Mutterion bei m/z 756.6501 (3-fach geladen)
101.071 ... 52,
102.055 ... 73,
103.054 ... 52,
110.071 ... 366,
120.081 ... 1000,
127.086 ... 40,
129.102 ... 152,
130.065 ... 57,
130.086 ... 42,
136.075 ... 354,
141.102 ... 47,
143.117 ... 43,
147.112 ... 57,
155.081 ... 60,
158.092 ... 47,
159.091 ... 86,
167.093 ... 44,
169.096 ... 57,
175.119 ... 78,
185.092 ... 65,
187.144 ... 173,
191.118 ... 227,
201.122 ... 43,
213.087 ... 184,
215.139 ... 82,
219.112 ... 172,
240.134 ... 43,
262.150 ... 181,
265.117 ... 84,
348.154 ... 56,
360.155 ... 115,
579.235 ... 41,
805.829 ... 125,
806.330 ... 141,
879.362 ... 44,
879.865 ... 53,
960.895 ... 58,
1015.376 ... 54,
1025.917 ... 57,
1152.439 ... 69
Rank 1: FAEYFPDFVHC(cam)FESDDSR, very high, 99%
Chemical formula: C103H134N24O33S | Mass error: +0.8 ppm | Source protein: Bm9752 (Bm9752, A0A0H5SJW8) | Precursor neutral mass: 2266.928 Da | Order taken from the database: F1-A2, P6-V9, C11-E13, S14-D16
Fragment ions: 102.055 = immonium E, 110.071 = immonium H, 120.081 = immonium F, 136.075 = immonium Y, 158.092 = y1-NH3, 175.119 = y1, 185.092 = int PD-CO, 191.118 = a2, 213.087 = int PD, 219.112 = b2, 262.150 = y2, 348.154 = b3, 360.155 = y3-NH3, 579.235 = y5, 805.829 = y13++, 806.330 = y13++ isotope, 879.362 = y14++, 879.865 = b14-H2O++, 960.895 = y15++, 1015.376 = y8, 1152.439 = y9

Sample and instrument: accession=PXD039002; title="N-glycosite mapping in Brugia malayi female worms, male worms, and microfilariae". Organism: Brugia malayi. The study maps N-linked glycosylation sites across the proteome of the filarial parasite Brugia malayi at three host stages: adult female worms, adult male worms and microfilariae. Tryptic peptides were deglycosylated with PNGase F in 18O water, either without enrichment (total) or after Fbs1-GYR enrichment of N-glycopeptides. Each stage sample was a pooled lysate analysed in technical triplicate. Recorded for this sample: material: microfilariae; time: microfilariae; treatment: PNGase F deglycosylation in 18O water; extract: total tryptic peptides (no enrichment). Cleavage enzyme: trypsin. Spectra were recorded on Q Exactive using HCD fragmentation.